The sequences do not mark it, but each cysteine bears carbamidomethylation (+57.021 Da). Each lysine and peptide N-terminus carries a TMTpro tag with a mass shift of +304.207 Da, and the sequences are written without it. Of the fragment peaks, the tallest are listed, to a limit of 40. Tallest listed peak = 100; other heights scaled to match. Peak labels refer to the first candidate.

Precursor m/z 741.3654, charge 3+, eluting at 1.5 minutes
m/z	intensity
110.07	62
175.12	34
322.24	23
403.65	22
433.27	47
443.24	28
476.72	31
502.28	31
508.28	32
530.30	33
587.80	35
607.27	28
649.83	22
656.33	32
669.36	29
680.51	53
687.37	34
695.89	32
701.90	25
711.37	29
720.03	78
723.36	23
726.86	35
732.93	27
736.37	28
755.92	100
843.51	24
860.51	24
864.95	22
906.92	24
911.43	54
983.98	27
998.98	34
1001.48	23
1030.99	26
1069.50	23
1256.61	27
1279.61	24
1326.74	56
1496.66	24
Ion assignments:
110.07: Imm-H
175.12: y1
433.27: b1
530.30: y4
587.80: b7(2+)
656.33: b8(2+)
720.03: precursor-CH4SO(3+)
911.43: y7
Peptide call: QLVMNHM(ox)HHEDQQVR
Est. probability: 0.50
Close rivals: QLVM(ox)NHMHHEDQQVR 0.40
The doubt is over which residue is modified.
Protein: V-type proton ATPase subunit H (ATP6V1H, Q9UI12) | Position in protein: 435-449 | Measured neutral mass: 2221.074 Da

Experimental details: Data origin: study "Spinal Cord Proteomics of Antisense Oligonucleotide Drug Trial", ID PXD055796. Species: Homo sapiens. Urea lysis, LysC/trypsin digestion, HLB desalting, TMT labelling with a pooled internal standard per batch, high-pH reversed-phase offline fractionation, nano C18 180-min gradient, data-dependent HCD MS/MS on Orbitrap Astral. Sample details: run type: fraction series; material: spinal cord tissue; extract: high-pH reversed-phase peptide fraction; fraction: 62. Protease used: trypsin. Setup: Orbitrap Astral, HCD.